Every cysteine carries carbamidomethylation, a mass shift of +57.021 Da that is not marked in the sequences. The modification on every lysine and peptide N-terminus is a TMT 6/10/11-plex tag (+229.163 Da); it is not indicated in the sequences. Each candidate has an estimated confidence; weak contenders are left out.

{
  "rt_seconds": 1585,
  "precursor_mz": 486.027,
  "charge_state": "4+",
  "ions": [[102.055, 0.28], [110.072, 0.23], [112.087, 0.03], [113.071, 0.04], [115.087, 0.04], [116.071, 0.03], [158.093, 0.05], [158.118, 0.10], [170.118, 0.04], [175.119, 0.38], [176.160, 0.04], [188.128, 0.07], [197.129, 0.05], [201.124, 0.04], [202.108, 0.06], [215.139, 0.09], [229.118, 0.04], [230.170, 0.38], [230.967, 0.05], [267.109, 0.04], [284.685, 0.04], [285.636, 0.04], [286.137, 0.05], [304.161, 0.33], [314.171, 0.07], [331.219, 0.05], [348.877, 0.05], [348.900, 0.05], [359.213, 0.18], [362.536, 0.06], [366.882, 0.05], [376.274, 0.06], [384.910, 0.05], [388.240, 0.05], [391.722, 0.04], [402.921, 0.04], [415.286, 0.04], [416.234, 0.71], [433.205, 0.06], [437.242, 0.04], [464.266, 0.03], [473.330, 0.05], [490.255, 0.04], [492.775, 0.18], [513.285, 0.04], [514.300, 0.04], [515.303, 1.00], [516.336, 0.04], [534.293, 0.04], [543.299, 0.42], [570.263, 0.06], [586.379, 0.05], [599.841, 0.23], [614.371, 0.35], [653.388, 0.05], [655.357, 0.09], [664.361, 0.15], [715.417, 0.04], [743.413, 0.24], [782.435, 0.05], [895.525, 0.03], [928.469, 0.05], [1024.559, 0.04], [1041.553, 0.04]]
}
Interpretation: EGVVEITGKHEER
Match confidence: 0.99
Mods: only the fixed ones | Chemical formula: C78[13C]8H143N21[15N]2O27 | Theoretical neutral mass: 1940.0733 Da | Explained intensity: 81% | Bonds covered: 12 of 12 | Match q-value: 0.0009 | Taxon: Mus musculus | Precursor neutral mass: 1940.079 Da | Residues whose order the peaks leave open: none
Labelled peaks:
- immonium E, 102.055
- immonium H, 110.072
- immonium R-NH3, 112.087
- y1-NH3, 158.093
- y1, 175.119
- internal IT-H2O, 197.129
- internal VE-CO, 201.124
- internal IT, 215.139
- internal VE, 229.118
- tag ion, 230.170
- internal HE, 267.109
- y4++, 285.636
- y2, 304.161
- a1, 331.219
- b1, 359.213
- y7+++, 362.536
- a2, 388.240
- internal GK, 415.286
- b2, 416.234
- y3, 433.205
- y5++, 464.266
- y6++, 492.775
- b3, 515.303
- internal TGK, 516.336
- y7-H2O++, 534.293
- y7++, 543.299
- y4, 570.263
- a4, 586.379
- y8++, 599.841
- b4, 614.371
- y9-H2O++, 655.357
- y9++, 664.361
- a5, 715.417
- b5, 743.413

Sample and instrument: Source species: Mus musculus. Conditions of this sample: strain: C57BL/6 background; material: tibialis anterior muscle; health: mixed: healthy and Duchenne muscular dystrophy models; multiplexed genotypes: wild type, mdx, mdx52 (3 mice each); fraction: IEF fraction 72. Enzyme used for proteolysis: trypsin. Setup: Q Exactive, HCD.